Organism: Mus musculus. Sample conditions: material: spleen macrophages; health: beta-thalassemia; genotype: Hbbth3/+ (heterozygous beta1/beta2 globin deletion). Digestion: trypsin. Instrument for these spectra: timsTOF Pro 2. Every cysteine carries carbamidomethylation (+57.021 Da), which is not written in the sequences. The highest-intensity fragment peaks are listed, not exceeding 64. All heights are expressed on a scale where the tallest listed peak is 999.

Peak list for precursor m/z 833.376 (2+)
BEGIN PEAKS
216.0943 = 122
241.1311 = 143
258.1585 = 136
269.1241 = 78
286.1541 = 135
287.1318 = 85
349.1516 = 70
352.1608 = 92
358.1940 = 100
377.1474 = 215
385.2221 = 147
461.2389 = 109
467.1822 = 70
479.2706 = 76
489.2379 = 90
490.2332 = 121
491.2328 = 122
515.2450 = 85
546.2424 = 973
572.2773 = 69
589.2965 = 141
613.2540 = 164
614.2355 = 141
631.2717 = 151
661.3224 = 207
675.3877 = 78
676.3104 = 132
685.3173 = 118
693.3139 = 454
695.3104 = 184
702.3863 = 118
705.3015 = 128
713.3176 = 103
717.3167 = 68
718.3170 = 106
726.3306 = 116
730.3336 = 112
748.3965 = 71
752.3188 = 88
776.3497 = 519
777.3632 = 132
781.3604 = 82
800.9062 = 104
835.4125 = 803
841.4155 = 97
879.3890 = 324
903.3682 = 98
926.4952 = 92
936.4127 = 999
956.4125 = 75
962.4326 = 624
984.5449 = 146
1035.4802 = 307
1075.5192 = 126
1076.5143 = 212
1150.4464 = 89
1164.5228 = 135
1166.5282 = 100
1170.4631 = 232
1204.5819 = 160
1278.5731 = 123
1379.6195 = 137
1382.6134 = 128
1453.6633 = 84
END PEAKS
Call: NTATNEVGWFPCNR (prob. 0.99)
PTMs: only the fixed ones
Formula: C71H104N22O23S
Monoisotopic mass: 1664.7365 Da
Explained intensity: 44%
Protein: Proto-oncogene vav (Vav1, P27870)
Neutral mass: 1664.737 Da
Order not fixed by the main ion series: P11-R14
Marked peaks: [(546.2424, "y4"), (693.3139, "y5 +F"), (879.3890, "y6 +W"), (936.4127, "y7 +G"), (1035.4802, "y8 +V"), (1164.5228, "y9 +E"), (1278.5731, "y10 +N"), (1379.6195, "y11 +T"), (776.3497, "y13++ +TA"), (216.0943, "b2 +NT"), (287.1318, "b3 +A"), (631.2717, "b6 +TNE"), (730.3336, "b7 +V"), (717.3167, "y12-NH3++"), (269.1241, "b3-H2O"), (613.2540, "b6-H2O"), (614.2355, "b6-NH3"), (713.3176, "b7-NH3"), (956.4125, "b9-NH3")]
Another precursor seems to contribute: LVTM[+15.9949]QIWDTAGQER (2+), giving b4 461.2389, y4 489.2379, b5 589.2965, y6 661.3224, b6 702.3863, y8 962.4326, y9 1075.5192